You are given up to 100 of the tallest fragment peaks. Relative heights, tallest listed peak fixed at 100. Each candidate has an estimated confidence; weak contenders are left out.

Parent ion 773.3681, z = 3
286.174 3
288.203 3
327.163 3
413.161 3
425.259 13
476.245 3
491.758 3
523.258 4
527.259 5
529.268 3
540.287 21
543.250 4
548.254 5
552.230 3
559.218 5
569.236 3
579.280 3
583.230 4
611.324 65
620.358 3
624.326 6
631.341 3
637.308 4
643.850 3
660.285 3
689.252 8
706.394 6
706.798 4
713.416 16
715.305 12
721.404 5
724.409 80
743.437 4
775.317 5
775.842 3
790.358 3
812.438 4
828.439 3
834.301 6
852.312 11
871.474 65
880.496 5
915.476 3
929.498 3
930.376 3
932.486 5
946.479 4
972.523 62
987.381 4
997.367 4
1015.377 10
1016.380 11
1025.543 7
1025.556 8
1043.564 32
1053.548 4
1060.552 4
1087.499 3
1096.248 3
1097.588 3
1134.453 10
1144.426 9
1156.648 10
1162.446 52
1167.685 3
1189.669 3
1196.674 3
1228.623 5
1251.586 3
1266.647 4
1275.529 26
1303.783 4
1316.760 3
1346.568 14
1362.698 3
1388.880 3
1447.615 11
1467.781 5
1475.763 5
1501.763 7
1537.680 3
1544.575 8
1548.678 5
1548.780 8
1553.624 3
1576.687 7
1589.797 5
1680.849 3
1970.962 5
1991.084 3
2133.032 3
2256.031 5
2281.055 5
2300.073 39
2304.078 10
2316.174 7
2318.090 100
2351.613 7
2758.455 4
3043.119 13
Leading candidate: EGYDHSYYFIATFIADHIR - 99%
Modified residues: none | Theoretical neutral mass: 2317.0804 Da | Intensity explained: 66% | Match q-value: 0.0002 | Source protein: S-formylglutathione hydrolase (Esd, Q9R0P3) | Termini: one end was not made by the enzyme
Interpreted peaks:
  286.174 internal-IAT
  288.203 y2
  425.259 y3
  523.258 y4-NH3
  540.287 y4
  611.324 y5
  643.850 y11-NH3++
  689.252 b6
  706.394 y6-H2O
  715.305 b12-H2O++
  724.409 y6
  834.301 b7-H2O
  852.312 b7
  871.474 y7
  972.523 y8
  987.381 a8
  997.367 b8-H2O
  1015.377 b8
  1016.380 b8 13C
  1025.556 y9-H2O
  1043.564 y9
  1134.453 a9
  1144.426 b9-H2O
  1156.648 y10
  1162.446 b9
  1275.529 b10
  1346.568 b11
  1447.615 b12
  1576.687 b13-H2O
  2318.090 prec

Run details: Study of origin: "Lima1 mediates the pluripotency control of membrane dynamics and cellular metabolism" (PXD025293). The biological source of the sample is Mus musculus. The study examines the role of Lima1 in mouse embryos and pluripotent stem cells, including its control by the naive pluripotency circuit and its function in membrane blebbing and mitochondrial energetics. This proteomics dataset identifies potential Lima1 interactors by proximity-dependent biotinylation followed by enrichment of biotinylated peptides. Experimental condition: treatment: proximity-dependent biotinylation of Lima1 interactors; extract: anti-biotin antibody enrichment of biotinylated peptides. Proteins were digested with trypsin. MS used: timsTOF Pro. The software merged each recognised isotope cluster into one peak at charge 1.